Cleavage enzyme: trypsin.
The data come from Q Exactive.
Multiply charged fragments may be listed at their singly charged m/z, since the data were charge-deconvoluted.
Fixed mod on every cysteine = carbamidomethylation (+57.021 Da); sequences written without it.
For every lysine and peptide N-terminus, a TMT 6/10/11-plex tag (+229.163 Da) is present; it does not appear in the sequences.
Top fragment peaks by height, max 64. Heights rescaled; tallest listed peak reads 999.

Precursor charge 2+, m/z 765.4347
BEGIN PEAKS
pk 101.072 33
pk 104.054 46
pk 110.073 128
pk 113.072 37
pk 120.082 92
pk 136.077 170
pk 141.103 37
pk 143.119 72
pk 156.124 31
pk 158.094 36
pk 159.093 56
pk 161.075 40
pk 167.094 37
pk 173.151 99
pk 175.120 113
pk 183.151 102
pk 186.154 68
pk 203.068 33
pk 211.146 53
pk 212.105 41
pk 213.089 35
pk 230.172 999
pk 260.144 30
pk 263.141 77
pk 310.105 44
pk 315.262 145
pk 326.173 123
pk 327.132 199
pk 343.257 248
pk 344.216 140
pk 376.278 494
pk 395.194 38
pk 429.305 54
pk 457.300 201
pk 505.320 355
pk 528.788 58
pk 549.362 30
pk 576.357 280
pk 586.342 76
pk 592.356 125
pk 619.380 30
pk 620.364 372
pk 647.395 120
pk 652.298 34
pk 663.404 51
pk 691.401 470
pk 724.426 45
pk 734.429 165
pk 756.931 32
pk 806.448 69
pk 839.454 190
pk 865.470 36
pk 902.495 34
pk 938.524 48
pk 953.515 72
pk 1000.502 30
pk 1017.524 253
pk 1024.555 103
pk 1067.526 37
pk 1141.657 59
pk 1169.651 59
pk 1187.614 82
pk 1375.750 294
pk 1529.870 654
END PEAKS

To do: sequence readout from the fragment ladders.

Precursor neutral mass is 1528.855 Da (m/z 765.4347, charge state 2+).

Take water plus a proton (19.018) as the start and read the y series from the C-terminus:
y1 376.278: +357.260 = K(+229.16)
y2 505.320: +129.042 = E
y3 592.356: +87.036 = S
y5 806.448: +214.092 = maybe D + V; order not shown
y6 953.515: +147.067 = F
y7 1024.555: +71.040 = A
y8 1187.614: +163.059 = Y
What is left from the last y ion to MH+: 342.25 = L/I with the terminal +229.16

The b series goes from the N-terminus, and its starting value is a proton (1.007):
b1 343.257: +342.250 = L/I with the terminal +229.16
b? 724.426: +381.169 = an open gap
b? 839.454: +115.028 = D
b? 938.524: +99.070 = V
What is left from the last b ion to MH+ less water: 573.33 = an open gap

The match is LYAFDVSEK (calculated mass 1528.854 Da). Note that the steps do not separate L from I.

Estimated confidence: 99%
Marked peaks: 120.08 (F immonium) | 136.08 (Y immonium) | 230.17 (intact tag) | 315.26 (a1) | 343.26 (b1) | 376.28 (y1) | 505.32 (y2) | 549.36 (a3) | 592.36 (y3) | 724.43 (b4) | 756.93 (precursor-NH3^2+) | 806.45 (y5) | 839.45 (b5) | 938.52 (b6) | 953.52 (y6) | 1024.56 (y7) | 1187.61 (y8) | 1529.87 (precursor)